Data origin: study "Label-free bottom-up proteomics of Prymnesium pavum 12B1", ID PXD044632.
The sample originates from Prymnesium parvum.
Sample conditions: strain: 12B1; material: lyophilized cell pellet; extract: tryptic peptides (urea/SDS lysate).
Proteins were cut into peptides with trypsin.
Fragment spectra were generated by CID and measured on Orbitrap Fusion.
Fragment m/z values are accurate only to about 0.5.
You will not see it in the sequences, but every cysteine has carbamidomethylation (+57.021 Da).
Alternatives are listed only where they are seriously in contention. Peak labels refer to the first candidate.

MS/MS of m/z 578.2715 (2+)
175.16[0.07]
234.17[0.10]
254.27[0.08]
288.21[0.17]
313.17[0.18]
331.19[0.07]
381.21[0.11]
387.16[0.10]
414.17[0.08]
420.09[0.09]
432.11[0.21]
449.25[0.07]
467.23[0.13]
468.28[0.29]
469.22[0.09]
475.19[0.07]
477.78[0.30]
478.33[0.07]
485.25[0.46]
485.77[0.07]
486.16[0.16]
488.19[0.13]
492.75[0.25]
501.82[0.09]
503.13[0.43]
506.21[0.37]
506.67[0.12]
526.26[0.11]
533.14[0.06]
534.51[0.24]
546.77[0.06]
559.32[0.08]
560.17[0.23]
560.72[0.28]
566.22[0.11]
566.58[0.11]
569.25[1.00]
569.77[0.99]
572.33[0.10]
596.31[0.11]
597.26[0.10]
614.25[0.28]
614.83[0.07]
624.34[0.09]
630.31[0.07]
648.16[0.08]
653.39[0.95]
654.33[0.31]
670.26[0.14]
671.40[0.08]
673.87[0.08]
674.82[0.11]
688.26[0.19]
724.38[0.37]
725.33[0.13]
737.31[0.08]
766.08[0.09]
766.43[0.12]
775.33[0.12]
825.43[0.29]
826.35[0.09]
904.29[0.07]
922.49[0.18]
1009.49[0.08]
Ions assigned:
234.17: y_2 +SK
381.21: y_3 +F
468.28: y_4 +S
596.31: y_5 +Q
653.39: y_6 +G
724.38: y_7 +A
825.43: y_8 +T
506.21: y_9^2+ +W
331.19: b_3 +GSW
432.11: b_4 +T
503.13: b_5 +A
560.17: b_6 +G
688.26: b_7 +Q
775.33: b_8 +S
922.49: b_9 +F
1009.49: b_10 +S
313.17: b_3-18
414.17: b_4-18
485.25: b_5-18
670.26: b_7-18
904.29: b_9-18
475.19: a_5
569.25: precursor-18^2+
469.22: y_4 iso1
654.33: y_6 iso1
725.33: y_7 iso1
826.35: y_8 iso1
Peptide candidates:
  GSWTAGQSFSK (99%)
PTMs: none
Formula: C51H74N14O17
Monoisotopic mass: 1154.5356 Da
Bonds covered: 9 of 10
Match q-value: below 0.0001
Taxon: Prymnesium parvum
Observed mass: 1154.528 Da